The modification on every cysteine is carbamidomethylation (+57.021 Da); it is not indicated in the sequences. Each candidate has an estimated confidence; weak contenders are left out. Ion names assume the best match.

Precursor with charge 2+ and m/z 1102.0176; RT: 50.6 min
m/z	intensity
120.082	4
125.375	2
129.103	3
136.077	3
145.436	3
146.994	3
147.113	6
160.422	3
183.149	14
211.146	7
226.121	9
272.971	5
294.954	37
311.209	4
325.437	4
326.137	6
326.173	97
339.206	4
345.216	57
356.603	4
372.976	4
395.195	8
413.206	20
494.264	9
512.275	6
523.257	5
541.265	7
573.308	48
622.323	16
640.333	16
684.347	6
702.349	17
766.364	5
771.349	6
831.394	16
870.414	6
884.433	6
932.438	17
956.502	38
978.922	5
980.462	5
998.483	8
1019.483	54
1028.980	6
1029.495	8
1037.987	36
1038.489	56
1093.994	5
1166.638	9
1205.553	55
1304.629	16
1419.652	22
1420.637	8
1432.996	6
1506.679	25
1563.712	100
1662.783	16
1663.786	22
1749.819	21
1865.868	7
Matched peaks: 147.113 (y1) | 345.216 (y3) | 573.308 (y5) | 702.349 (y6) | 831.394 (y7) | 932.438 (y8) | 1019.483 (y9) | 1205.553 (y10) | 1304.629 (y11) | 1419.652 (y12) | 1506.679 (y13) | 1563.712 (y14) | 1662.783 (y15) | 1749.819 (y16) | 1037.987 (y19^2+) | 226.121 (b3) | 339.206 (b4) | 541.265 (b6) | 640.333 (b7) | 998.483 (b11) | 129.103 (y1-H2O) | 684.347 (y6-H2O) | 1028.980 (y19-H2O^2+) | 523.257 (b6-H2O) | 622.323 (b7-H2O) | 766.364 (b9-H2O) | 980.462 (b11-H2O) | 311.209 (a4) | 183.149 (internal PL-CO) | 211.146 (internal PL) | 326.173 (internal PLD) | 413.206 (internal PLDS) | 512.275 (internal PLDSV) | 1038.489 (y19^2+ isotope) | 1663.786 (y15 isotope)
Ranking:
- GAPLDSVGSDVWSTEEPMPTK (confidence 0.99)
PTMs: none; Calculated monoisotopic mass: 2202.0151 Da; Error: +2.5 ppm; Explained intensity: 81%; Bonds covered: 17 of 20; Measured neutral mass: 2202.021 Da

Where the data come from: The sample material stems from Homo sapiens. For these spectra the fragmentation method was HCD.